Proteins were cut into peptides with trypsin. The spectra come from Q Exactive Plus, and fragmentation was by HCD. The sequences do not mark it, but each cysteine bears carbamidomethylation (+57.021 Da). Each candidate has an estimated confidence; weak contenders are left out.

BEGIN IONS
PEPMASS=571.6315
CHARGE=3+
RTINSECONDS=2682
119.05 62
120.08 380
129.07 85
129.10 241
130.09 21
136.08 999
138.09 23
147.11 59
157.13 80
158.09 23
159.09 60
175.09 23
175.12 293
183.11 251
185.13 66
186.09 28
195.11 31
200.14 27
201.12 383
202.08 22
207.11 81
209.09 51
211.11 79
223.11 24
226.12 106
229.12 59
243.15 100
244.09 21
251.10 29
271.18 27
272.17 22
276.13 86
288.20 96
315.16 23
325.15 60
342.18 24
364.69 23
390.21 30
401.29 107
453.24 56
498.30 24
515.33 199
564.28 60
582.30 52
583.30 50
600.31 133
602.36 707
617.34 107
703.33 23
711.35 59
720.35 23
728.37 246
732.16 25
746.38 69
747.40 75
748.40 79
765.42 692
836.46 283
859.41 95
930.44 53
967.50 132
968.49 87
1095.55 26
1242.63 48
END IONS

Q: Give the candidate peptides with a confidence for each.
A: EVNKFQMAYSNLLR
Assignment confidence: almost certain, 99%

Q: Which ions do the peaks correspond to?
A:
immonium F: 120.08
immonium Y: 136.08
y1-17: 158.09
y1: 175.12
a2: 201.12
int(SN): 202.08
b2-18: 211.11
int(YS-28): 223.11
b2: 229.12
int(NK): 243.15
int(YS): 251.10
y2-17: 271.18
int(FQ): 276.13
y2: 288.20
a3: 315.16
b3-18: 325.15
b6-18(2+): 364.69
int(NKF): 390.21
y3: 401.29
b4-18: 453.24
y4-17: 498.30
y4: 515.33
b5-18: 600.31
y5: 602.36
b6-18: 728.37
b6: 746.38
y6-17: 748.40
y6: 765.42
y7: 836.46
b7-18: 859.41
b8-18: 930.44
y8: 967.50
y9: 1095.55
y10: 1242.63